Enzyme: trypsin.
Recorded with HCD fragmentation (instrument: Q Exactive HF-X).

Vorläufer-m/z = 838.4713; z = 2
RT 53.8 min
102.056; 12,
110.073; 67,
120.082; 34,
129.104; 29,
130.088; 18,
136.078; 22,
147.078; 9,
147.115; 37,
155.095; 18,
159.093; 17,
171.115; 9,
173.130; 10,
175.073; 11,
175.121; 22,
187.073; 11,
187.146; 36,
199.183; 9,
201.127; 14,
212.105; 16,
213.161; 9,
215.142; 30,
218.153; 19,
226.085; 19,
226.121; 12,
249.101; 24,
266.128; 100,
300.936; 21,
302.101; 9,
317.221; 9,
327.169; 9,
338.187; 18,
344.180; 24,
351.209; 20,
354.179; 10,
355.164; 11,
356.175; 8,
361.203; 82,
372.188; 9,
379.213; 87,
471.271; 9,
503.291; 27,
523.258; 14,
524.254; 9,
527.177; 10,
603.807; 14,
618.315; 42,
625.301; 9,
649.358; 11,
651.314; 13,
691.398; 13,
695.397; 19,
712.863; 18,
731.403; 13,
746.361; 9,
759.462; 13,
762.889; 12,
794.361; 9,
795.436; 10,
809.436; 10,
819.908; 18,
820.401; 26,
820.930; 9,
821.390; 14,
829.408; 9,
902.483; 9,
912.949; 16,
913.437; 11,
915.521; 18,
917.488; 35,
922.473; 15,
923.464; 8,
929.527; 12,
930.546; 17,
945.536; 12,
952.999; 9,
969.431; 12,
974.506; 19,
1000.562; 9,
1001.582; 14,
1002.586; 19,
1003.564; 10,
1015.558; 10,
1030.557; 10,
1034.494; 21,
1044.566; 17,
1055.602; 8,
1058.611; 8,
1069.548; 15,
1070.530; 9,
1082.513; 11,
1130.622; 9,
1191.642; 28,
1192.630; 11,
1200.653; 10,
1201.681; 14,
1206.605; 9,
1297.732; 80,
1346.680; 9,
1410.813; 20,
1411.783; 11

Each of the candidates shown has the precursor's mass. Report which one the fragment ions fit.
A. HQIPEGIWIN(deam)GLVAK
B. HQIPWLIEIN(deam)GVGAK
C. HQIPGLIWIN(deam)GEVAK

Answer: C

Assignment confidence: very strong
Fragment annotation: 102.056 -> Imm-E, 110.073 -> Imm-H, 129.104 -> y1-H2O, 130.088 -> y1-NH3, 147.115 -> y1, 159.093 -> Imm-W, 171.115 -> GL internal, 187.073 -> GE internal, 201.127 -> y2-NH3, 218.153 -> y2, 249.101 -> b2-NH3, 266.128 -> b2, 302.101 -> N(deam)GE internal, 317.221 -> y3, 361.203 -> b3-H2O, 379.213 -> b3, 503.291 -> y5, 618.315 -> y6, 649.358 -> y12^2, 731.403 -> y7, 759.462 -> b7, 917.488 -> y8, 945.536 -> b8, 1030.557 -> y9, 1058.611 -> b9, 1297.732 -> y12, 1410.813 -> y13